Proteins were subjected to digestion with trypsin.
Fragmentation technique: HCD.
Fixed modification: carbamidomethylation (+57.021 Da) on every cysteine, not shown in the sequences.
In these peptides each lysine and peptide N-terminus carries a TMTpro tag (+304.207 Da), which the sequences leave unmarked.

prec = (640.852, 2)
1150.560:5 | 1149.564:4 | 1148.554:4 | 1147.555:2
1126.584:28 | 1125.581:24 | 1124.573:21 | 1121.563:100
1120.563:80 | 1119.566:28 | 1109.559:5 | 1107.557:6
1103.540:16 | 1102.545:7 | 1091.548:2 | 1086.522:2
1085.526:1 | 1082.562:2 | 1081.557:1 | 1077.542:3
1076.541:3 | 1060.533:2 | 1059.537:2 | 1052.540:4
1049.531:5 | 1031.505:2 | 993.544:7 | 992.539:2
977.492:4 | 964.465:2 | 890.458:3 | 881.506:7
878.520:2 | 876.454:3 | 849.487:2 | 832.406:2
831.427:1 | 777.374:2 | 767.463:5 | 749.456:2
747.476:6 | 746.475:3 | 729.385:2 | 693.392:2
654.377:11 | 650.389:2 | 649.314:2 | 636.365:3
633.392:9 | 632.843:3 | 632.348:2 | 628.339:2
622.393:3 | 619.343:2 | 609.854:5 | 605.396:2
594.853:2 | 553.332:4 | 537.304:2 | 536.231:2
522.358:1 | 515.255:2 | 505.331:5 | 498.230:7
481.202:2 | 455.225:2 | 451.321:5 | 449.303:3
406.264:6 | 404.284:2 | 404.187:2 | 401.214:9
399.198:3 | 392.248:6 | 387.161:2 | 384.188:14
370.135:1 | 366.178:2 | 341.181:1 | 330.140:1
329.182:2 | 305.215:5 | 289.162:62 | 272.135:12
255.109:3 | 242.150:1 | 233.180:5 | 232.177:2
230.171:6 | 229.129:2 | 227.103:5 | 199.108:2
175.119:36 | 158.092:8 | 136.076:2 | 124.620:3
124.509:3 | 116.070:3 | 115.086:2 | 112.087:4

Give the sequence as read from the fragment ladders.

The precursor is at m/z 640.852, its charge is 2+, and its neutral mass is 1279.689 Da.

y ions: C-terminus first, starting mass water plus a proton (19.018):
y1 175.119: +156.101 = R
y2 289.162: +114.043 = N
y3 404.187: +115.025 = D
How far from the last y ion to MH+? 876.51 = a gap, left open

b ions, from the N-terminus, starting at a proton (1.007):
b1 392.248: +391.241 = S with the terminal +304.21
b2 505.331: +113.083 = L/I
b3 633.392: +128.061 = Q
b4 746.475: +113.083 = L/I
b6 992.539: +246.064 = possibly D + M (order not shown)
Subtracting water and the last b ion from MH+: 270.15 = possibly N + R (order not shown)

Across the two ladders, b 746.475 to the complement of y 404.187: 131.04 = M

SLQLMDNR is the matched peptide, and its calculated mass is 1279.688 Da. The steps do not tell L from I, so the letters chosen there are not shown by the ladders.

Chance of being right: 0.99
Fragment matches:
y2	289.16
y1	175.12
y2-NH3	272.14
b3	633.39
y1-NH3	158.09
b1	392.25
b2	505.33
tag ion	305.22
imm. R-NH3	112.09
b4	746.48
b6	992.54
y3-NH3	387.16
y3	404.19
a3	605.40